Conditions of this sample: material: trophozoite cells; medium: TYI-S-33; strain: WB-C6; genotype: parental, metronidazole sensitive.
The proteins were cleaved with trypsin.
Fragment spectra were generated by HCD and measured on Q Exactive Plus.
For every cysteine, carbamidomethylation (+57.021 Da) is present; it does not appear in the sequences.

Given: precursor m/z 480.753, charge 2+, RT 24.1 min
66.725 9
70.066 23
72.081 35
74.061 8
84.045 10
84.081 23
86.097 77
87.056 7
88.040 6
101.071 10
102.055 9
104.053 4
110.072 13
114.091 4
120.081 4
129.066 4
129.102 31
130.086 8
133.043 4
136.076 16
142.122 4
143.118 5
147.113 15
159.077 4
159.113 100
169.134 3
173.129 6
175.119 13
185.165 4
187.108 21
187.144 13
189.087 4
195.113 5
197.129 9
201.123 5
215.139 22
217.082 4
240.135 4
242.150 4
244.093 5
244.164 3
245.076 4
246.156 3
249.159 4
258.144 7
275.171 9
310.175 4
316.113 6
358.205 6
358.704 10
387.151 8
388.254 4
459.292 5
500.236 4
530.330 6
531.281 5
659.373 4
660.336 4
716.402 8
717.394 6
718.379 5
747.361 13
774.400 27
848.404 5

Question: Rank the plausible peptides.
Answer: SVDEAALQK (99%)

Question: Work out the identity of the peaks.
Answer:
72.08  Imm-V
84.05  Imm-E-H2O
84.08  Imm-K-NH3
86.10  Imm-L/I
88.04  Imm-D
101.07  Imm-Q
102.06  Imm-E
129.10  y1-H2O
130.09  y1-NH3
147.11  y1
159.11  a2
187.11  b2
217.08  int. DE-CO
242.15  int. LQ
245.08  int. DE
258.14  y2-NH3
275.17  y2
316.11  int. DEA
387.15  int. DEAA
388.25  y3
459.29  y4
530.33  y5
659.37  y6
774.40  y7

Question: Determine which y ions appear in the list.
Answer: y1, y2, y3, y4, y5, y6 and y7.